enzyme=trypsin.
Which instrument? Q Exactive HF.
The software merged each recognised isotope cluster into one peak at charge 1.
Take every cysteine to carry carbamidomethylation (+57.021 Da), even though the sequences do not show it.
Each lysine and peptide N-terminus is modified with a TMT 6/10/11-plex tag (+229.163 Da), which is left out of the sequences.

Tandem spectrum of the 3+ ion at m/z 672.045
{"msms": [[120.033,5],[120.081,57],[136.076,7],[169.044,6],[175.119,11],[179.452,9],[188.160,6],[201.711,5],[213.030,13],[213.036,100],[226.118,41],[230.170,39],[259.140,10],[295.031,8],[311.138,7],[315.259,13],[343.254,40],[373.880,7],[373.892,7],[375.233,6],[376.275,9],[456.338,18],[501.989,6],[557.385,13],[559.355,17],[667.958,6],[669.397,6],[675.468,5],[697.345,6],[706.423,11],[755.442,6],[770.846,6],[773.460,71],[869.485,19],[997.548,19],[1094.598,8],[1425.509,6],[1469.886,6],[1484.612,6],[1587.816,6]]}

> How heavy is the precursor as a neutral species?
First m/z − 1.00728, then × 3: 2013.113 Da.

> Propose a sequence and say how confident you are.
ILTTDFPQYFAIVTR (99%)

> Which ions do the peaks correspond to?
175.12 y1 | 375.23 y3 | 559.36 y5 | 706.42 y6 | 869.49 y7 | 997.55 y8 | 1094.60 y9 | 343.25 b1 | 456.34 b2 | 557.39 b3 | 773.46 b5 | 259.14 y2-NH3 | 755.44 b5-H2O | 315.26 a1 | 226.12 internal-PQ | 311.14 internal-YF | 120.08 imm F | 136.08 imm Y | 230.17 cleaved tag

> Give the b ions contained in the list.
b1, b2, b3 and b5.

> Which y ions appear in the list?
y1, y3, y5, y6, y7, y8 and y9.

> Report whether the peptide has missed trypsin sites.
None were missed.

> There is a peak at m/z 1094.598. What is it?
m/z 1094.598 is assigned as y9, that is, the last 9 residues (PQYFAIVTR), charge 1+.